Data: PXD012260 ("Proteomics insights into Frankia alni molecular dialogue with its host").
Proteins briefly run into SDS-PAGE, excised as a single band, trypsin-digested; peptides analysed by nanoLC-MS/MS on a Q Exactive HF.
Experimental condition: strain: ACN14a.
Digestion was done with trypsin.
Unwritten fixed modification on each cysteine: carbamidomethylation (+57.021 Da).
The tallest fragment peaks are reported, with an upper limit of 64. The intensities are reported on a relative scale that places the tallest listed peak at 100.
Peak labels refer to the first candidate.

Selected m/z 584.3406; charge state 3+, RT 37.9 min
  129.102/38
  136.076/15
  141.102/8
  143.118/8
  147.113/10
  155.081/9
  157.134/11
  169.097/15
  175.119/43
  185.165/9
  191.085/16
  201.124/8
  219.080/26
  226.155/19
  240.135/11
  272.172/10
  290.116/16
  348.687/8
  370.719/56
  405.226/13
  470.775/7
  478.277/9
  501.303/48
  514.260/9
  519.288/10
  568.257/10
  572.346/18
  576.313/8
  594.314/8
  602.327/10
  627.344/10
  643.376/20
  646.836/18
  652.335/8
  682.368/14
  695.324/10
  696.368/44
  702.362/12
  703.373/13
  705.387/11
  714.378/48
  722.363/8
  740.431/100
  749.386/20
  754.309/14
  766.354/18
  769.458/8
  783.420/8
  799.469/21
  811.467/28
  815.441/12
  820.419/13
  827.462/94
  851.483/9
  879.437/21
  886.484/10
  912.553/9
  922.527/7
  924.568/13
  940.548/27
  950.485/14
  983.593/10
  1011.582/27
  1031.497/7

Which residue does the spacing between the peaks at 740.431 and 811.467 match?
The step is 71.036; alanine (A) has residue mass 71.037 and matches it.

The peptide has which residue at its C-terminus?
The residue is lysine (K).

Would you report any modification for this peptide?
Negative.

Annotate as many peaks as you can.
- 147.113: y1 +K
- 501.303: y4 +PKE
- 572.346: y5 +A
- 643.376: y6 +A
- 740.431: y7 +P
- 370.719: y7^2+
- 811.467: y8 +A
- 514.260: b4
- 627.344: b5 +L
- 714.378: b6 +S
- 827.462: b7 +I
- 940.548: b8 +L
- 470.775: b8^2+
- 1011.582: b9 +A
- 129.102: y1-H2O
- 696.368: b6-H2O
- 348.687: b6-H2O^2+
- 405.226: b7-H2O^2+
- 922.527: b8-H2O
- 799.469: a7
- 912.553: a8
- 983.593: a9
- 141.102: AP-CO internal
- 169.097: AP internal
- 201.124: LS internal
- 226.155: PK internal
- 240.135: APA internal

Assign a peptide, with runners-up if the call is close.
* REEVLSILAPAAPKEK [very high, 99%]